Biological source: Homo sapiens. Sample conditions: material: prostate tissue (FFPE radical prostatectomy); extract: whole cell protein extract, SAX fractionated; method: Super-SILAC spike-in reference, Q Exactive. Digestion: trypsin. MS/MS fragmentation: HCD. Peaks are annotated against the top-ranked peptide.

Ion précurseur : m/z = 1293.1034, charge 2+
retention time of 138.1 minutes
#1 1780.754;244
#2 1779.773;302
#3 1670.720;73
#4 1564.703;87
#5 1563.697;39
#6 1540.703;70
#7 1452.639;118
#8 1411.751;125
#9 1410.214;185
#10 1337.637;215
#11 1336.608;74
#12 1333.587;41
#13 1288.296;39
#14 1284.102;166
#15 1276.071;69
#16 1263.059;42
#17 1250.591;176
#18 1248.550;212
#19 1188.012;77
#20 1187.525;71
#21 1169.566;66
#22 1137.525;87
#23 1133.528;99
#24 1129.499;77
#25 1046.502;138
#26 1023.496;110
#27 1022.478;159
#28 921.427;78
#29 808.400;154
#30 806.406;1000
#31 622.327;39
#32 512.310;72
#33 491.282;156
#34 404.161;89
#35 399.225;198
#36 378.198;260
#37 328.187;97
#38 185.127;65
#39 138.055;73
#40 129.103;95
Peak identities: y(4) at 378.198, y(5) +L at 491.282, y(6) +M at 622.327, y(8) +PS at 806.406, y(9) +D at 921.427, y(10) +T at 1022.478, y(11) +D at 1137.525, y(12) +L at 1250.591, y(13) +S at 1337.637, y(14) +D at 1452.639, y(16) +MS at 1670.720, y(21)++ at 1129.499, b(3) +LVD at 328.187, b(4) +A at 399.225, b(5) +I at 512.310, b(9) at 1046.502, b(10) +S at 1133.528, b(11) +D at 1248.550, b(14) +SLD at 1563.697, b(16) +TD at 1779.773, y(1)-H2O at 129.103, precursor-H2O++ at 1284.102, internal AI at 185.127, internal C[+57.0215]DK at 404.161
Putative peptide: LVDAIC[+57.0215]DKMSDSLDTDPSMLGSSK [99%]
Molecular formula: C105H177N27O42S3; Calculated mass: 2584.1707 Da; Error: +8.3 ppm; Explained intensity: 72%; Taxon: Homo sapiens; Residues the ladder does not order: L1-D3, C6-K8, P17-S18, G21-K24